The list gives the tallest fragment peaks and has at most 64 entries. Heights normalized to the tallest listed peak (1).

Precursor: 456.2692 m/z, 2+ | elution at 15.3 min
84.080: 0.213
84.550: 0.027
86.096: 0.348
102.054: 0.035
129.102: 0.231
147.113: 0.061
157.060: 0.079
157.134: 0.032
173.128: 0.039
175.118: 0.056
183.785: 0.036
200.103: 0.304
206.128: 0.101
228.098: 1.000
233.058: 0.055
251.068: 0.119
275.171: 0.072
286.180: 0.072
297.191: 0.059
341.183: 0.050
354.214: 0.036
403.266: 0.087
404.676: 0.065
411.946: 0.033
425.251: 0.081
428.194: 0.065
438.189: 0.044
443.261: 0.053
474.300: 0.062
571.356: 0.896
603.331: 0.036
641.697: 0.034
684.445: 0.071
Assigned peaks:
mz,ion
147.113,y(1) +K
275.171,y(3) +GA
403.266,y(4) +K
474.300,y(5) +A
571.356,y(6) +P
286.180,y(6) 2+
684.445,y(7) +I
157.060,b(2) +[+27.9949]-GA
228.098,b(3) +A
341.183,b(4) +I
129.102,y(1)-H2O
200.103,a(3)
297.191,internal-PAK
354.214,internal-PAKG
425.251,internal-PAKGA
84.080,immonium K-NH3
86.096,immonium L/I
Top hit: [+27.9949]-GAAIPAKGAK [highly likely]
Elemental formula: C40H70N12O12; Bonds covered: 7 of 9; Observed mass: 910.524 Da; Stretches of unproven order: G1-A2, G8-A9

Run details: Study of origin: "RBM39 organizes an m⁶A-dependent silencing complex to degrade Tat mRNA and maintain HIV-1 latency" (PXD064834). Organism of origin: Homo sapiens. Experimental condition: strain: J-Lat 10.6 (latently HIV-1-infected Jurkat); material: cell lysate; extract: RNA pull-down eluate. Proteolysis was carried out with trypsin. Instrument and fragmentation method: Orbitrap Fusion Lumos, HCD.